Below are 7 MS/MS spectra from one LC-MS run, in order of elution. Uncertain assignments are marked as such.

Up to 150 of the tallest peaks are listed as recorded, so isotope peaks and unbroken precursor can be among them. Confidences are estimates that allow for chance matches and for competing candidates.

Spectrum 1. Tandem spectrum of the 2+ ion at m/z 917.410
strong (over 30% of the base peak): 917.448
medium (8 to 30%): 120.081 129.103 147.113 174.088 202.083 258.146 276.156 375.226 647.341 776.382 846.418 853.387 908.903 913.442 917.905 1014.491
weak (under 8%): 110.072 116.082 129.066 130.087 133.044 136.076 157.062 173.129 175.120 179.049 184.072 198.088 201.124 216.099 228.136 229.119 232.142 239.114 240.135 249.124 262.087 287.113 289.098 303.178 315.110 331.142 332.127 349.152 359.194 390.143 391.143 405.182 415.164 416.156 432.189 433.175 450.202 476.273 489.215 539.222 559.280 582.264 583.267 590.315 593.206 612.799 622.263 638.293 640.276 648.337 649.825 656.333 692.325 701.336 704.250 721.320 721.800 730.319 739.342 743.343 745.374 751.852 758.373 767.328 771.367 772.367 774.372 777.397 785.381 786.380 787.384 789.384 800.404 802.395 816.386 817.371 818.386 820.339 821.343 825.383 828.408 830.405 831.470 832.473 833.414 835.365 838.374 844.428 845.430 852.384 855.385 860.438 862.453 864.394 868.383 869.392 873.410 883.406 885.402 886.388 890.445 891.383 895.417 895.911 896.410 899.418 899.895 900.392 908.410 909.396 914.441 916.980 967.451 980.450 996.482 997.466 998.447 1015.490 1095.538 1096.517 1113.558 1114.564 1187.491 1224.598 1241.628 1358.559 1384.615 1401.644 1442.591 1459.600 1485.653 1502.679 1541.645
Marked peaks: -
Rank 1: no confident match

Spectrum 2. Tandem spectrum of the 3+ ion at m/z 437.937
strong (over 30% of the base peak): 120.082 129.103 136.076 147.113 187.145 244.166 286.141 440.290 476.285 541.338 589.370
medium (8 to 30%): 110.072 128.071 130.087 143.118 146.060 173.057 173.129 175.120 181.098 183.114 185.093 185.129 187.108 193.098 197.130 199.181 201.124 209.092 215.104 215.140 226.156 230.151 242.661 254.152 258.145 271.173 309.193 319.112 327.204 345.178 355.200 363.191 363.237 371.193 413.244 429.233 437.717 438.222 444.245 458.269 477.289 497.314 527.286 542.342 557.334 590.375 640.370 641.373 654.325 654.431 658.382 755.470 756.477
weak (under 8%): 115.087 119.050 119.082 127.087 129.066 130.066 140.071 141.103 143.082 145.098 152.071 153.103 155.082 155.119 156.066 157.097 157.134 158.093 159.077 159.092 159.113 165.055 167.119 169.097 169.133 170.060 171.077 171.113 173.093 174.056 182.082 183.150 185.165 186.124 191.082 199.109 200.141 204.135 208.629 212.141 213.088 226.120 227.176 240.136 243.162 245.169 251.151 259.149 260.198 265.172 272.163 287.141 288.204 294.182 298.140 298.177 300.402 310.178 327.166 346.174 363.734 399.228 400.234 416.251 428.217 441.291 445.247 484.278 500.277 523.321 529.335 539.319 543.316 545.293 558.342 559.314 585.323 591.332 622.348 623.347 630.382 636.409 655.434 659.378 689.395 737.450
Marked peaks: y1-18 at 129.103 | y1-17 at 130.087 | y1 at 147.113 | b3^2+ at 173.093 | b2-18 at 212.141 | y2-18 at 226.156 | b2 at 230.151 | y2 at 244.166 | y2 13C at 245.169 | y5^2+ at 271.173 | internal LT[-18.0106]P at 294.182 | internal TLT[-18.0106] at 298.177 | y3-18 at 309.193 | y3-17 at 310.178 | b3-18 at 327.166 | y3 at 327.204 | b3 at 345.178 | a4 at 416.251 | internal DVLT at 429.233 | y4 at 440.290 | y4 13C at 441.291 | b4 at 444.245 | b4 13C at 445.247 | y5-18 at 523.321 | a5 at 529.335 | b5-18 at 539.319 | y5 at 541.338 | y5 13C at 542.342 | b5 at 557.334 | b5 13C at 558.342 | a6 at 630.382 | y6-18 at 636.409 | b6-18 at 640.370 | b6-18 13C at 641.373 | y6 at 654.431 | y6 13C at 655.434 | b6 at 658.382 | y7-18 at 737.450 | y7 at 755.470 | y7 13C at 756.477
Rank 1: TKDVLTITLT[-18.0106]PK, fairly high

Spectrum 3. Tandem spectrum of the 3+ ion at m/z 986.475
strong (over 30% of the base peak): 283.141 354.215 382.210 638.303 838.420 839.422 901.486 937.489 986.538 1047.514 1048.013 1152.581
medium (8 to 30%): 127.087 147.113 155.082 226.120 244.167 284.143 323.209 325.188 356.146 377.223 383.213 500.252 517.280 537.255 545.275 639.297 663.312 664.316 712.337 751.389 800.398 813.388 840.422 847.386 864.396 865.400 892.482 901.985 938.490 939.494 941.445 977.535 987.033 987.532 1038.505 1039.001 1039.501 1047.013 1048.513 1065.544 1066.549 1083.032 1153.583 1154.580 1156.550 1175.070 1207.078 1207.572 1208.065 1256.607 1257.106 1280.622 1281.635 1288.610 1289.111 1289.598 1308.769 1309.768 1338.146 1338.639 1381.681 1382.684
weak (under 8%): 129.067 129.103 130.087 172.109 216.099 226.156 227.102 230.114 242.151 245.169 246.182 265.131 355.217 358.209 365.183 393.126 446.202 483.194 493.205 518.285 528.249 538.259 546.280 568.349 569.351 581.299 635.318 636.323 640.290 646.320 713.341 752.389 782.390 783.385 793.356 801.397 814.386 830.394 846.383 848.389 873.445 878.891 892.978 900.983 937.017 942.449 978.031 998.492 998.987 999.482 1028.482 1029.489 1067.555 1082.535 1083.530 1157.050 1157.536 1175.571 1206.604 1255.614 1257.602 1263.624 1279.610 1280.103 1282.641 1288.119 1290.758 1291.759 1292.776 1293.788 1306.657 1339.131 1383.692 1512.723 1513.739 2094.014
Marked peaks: a2 at 127.087 | y1-18 at 129.103 | y1-17 at 130.087 | y1 at 147.113 | b2 at 155.082 | internal QS at 216.099 | internal PQ at 226.120 | internal PK at 226.156 | internal TQ at 230.114 | y2 at 246.182 | b3-18 at 265.131 | b3 at 283.141 | b3 13C at 284.143 | internal PPK at 323.209 | internal PQV at 325.188 | a4 at 354.215 | a4 13C at 355.217 | b4-17 at 365.183 | y3 at 377.223 | b4 at 382.210 | b4 13C at 383.213 | internal TC[+57.0215]M at 393.126 | internal YTM[+15.9949]A at 483.194 | a5 at 517.280 | a5 13C at 518.285 | b5-17 at 528.249 | y4 at 537.255 | y4 13C at 538.259 | b5 at 545.275 | b5 13C at 546.280 | internal PPKEE at 581.299 | y5 at 638.303 | b6 at 646.320 | internal PPKEEM at 712.337 | internal PPKEEM 13C at 713.341 | y6 at 751.389 | y6 13C at 752.389 | b7 at 793.356 | b8-64 at 800.398 | b8-64 13C at 801.397 | y7 at 838.420 | y7 13C at 839.422 | y7 13C2 at 840.422 | b8-18 at 846.383 | b8-18 13C at 847.386 | b8-18 13C2 at 848.389 | b8 at 864.396 | b8 13C at 865.400 | y8 at 937.489 | y8 13C at 938.490 | y8 13C2 at 939.494 | y16-17^2+ at 941.445 | y17^2+ at 998.492 | y17^2+ 13C at 998.987 | y17^2+ 13C2 at 999.482 | y18-17^2+ at 1038.505 | y18-17^2+ 13C at 1039.001 | y18-17^2+ 13C2 at 1039.501 | y18^2+ at 1047.013 | y18^2+ 13C at 1047.514 | y18^2+ 13C2 at 1048.013 | y18^2+ 13C3 at 1048.513 | y9 at 1065.544 | y9 13C at 1066.549 | y9 13C2 at 1067.555 | y19^2+ at 1082.535 | y19^2+ 13C at 1083.032 | y19^2+ 13C2 at 1083.530 | y10 at 1152.581 | y10 13C at 1153.583 | y10 13C2 at 1154.580 | y12 at 1381.681 | y12 13C at 1382.684 | y12 13C2 at 1383.692 | y13 at 1512.723 | y13 13C at 1513.739
Rank 1: GPQVYTM[+15.9949]APPKEEMTQSQVSITC[+57.0215]MVK as its M+1 isotope, medium

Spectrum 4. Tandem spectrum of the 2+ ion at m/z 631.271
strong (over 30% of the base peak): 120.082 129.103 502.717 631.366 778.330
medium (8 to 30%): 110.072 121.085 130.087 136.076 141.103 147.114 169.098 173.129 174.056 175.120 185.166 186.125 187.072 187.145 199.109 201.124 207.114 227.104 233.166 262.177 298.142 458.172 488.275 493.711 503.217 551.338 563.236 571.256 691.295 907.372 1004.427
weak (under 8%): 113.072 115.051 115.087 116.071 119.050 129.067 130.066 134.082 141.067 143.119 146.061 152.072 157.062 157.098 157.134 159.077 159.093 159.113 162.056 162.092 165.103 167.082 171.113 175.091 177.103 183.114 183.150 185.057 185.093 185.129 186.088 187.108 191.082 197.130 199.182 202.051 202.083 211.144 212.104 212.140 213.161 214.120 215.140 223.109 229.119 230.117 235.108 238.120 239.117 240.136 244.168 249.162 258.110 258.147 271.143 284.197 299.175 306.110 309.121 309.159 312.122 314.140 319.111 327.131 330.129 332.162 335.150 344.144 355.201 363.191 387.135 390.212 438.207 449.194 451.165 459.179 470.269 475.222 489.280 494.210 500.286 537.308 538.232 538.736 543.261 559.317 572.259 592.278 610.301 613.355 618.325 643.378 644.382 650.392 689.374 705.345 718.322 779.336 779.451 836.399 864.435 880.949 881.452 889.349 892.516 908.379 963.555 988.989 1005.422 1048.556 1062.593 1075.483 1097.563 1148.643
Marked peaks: a2 at 159.077 | y1 at 175.120 | b2 at 187.072 | a3 at 230.117 | b3 at 258.110 | internal APE at 298.142 | y2 at 335.150 | y3 at 449.194 | y8-18^2+ at 493.711 | y8-18^2+ 13C at 494.210 | y8^2+ at 502.717 | y8^2+ 13C at 503.217 | y9^2+ at 538.232 | y9^2+ 13C at 538.736 | y4 at 563.236 | y5 at 691.295 | y6 at 778.330 | y6 13C at 779.336 | y7 at 907.372 | y7 13C at 908.379 | y8 at 1004.427 | y8 13C at 1005.422
Rank 1: ADAPESQNNC[+57.0215]R, high

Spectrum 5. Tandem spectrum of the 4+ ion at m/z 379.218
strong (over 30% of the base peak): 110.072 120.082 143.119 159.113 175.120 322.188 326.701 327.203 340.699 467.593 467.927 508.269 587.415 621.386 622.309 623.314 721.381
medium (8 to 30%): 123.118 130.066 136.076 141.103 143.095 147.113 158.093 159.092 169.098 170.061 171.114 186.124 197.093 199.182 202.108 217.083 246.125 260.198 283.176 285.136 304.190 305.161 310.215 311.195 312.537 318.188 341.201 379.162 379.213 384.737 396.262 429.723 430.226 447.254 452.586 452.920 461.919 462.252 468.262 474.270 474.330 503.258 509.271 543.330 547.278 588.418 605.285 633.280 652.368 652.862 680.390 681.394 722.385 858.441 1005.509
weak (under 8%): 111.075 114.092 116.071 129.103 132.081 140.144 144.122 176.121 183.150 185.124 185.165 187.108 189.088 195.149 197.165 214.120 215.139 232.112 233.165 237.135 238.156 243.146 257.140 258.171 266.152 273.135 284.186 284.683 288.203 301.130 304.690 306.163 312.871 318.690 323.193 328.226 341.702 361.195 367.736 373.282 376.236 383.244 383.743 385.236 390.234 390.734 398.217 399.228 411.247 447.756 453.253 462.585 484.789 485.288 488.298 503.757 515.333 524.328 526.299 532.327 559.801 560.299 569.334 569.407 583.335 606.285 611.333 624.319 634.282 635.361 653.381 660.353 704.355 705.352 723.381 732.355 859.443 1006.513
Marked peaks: Imm-H at 110.072 | Imm-H 13C at 111.075 | Imm-F at 120.082 | y1-17 at 158.093 | Imm-W at 159.092 | y1 at 175.120 | y1 13C at 176.121 | a2 at 183.150 | y3-17^2+ at 246.125 | y2-17 at 305.161 | y2 at 322.188 | y2 13C at 323.193 | y5^2+ at 361.195 | b3 at 396.262 | y6^2+ at 429.723 | y6^2+ 13C at 430.226 | b10^3+ at 447.254 | y10^3+ at 467.593 | y10^3+ 13C at 467.927 | y10^3+ 13C2 at 468.262 | y7^2+ at 503.258 | y7^2+ 13C at 503.757 | y3 at 508.269 | y3 13C at 509.271 | internal PK[+57.0215]IF at 543.330 | y8^2+ at 559.801 | y8^2+ 13C at 560.299 | internal K[+57.0215]IFH at 583.335 | y4-17 at 605.285 | y4-17 13C at 606.285 | y4 at 622.309 | y4 13C at 623.314 | y4 13C2 at 624.319 | internal PK[+57.0215]IFH at 680.390 | internal PK[+57.0215]IFH 13C at 681.394 | y5-17 at 704.355 | y5-17 13C at 705.352 | y5 at 721.381 | y5 13C at 722.385 | y6 at 858.441 | y6 13C at 859.443 | y7 at 1005.509 | y7 13C at 1006.513
Rank 1: LPK[+57.0215]IFHVNWFR, low / [+57.0215]-LPKIFHVNWFR, very low

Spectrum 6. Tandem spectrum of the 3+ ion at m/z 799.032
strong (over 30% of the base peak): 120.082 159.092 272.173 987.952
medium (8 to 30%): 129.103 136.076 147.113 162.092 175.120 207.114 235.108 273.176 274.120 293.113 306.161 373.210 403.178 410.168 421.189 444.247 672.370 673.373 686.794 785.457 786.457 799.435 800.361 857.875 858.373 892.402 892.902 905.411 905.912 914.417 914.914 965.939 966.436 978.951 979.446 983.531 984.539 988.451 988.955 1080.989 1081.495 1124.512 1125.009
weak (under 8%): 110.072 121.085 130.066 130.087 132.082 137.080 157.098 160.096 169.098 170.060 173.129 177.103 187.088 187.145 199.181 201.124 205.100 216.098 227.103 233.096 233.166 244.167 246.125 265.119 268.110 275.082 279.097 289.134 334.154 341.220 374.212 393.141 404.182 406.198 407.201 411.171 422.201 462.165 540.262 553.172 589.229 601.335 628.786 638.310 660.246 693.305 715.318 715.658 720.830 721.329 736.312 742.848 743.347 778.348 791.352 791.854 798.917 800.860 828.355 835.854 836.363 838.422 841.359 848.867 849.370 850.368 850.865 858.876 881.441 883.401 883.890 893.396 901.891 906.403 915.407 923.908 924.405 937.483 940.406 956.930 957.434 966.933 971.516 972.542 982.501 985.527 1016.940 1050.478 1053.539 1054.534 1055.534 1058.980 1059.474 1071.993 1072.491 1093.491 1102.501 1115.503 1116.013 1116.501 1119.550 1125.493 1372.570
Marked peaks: Imm-H at 110.072 | Imm-F at 120.082 | Imm-F 13C at 121.085 | y1-18 at 129.103 | y1-17 at 130.087 | y1 at 147.113 | Imm-W at 159.092 | Imm-W 13C at 160.096 | internal AP at 169.098 | a2 at 207.114 | internal PE at 227.103 | b2 at 235.108 | internal SW-28 at 246.125 | internal SW at 274.120 | internal WF-28 at 306.161 | internal WF at 334.154 | y3 at 373.210 | y3 13C at 374.212 | b3-18 at 403.178 | b3-18 13C at 404.182 | b3 at 421.189 | y4 at 444.247 | y13^2+ at 742.848 | y13^2+ 13C at 743.347 | y14-18^2+ at 791.352 | y14-18^2+ 13C at 791.854 | y15^2+ at 857.875 | y15^2+ 13C at 858.373 | y15^2+ 13C2 at 858.876 | y16-18^2+ at 905.411 | y16-18^2+ 13C at 905.912 | y16^2+ at 914.417 | y16^2+ 13C at 914.914 | y16^2+ 13C2 at 915.407 | y17-18^2+ at 978.951 | y17-18^2+ 13C at 979.446 | y9 at 982.501 | y17^2+ at 987.952 | y17^2+ 13C at 988.451 | y17^2+ 13C2 at 988.955 | y18-18^2+ at 1071.993 | y18-18^2+ 13C at 1072.491 | y18^2+ at 1080.989 | y18^2+ 13C at 1081.495 | y19-18^2+ at 1115.503 | y19-18^2+ 13C at 1116.013 | y10 at 1119.550 | y19^2+ at 1124.512 | y19^2+ 13C at 1125.009
Rank 1: FSWFIDDVEVHTAQTHAPEK + a calcium ion in place of two protons (+37.947 Da) (site open), fairly high

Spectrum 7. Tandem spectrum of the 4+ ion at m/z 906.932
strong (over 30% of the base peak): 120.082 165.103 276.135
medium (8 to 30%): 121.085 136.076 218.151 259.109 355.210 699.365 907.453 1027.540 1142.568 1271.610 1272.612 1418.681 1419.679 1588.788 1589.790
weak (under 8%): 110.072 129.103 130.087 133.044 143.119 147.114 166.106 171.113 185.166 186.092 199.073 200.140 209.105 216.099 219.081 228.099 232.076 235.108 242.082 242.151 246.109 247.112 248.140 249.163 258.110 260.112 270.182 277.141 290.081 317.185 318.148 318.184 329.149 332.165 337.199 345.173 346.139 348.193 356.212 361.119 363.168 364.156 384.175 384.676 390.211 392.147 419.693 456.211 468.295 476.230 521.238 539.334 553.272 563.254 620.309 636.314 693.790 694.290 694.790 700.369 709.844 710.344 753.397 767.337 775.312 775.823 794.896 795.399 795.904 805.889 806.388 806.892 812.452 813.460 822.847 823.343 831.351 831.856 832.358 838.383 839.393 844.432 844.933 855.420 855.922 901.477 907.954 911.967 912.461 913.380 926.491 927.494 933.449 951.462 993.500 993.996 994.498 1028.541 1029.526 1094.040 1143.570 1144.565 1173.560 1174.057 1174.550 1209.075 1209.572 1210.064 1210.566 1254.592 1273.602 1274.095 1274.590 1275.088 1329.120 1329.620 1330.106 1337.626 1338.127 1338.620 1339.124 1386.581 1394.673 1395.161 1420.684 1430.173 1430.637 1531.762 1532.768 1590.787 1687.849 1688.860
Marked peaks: -
Rank 1: no confident match

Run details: The analysed material came from Homo sapiens. Enzymatic digestion was performed using trypsin. Spectra were acquired by HCD fragmentation; the instrument was Q Exactive.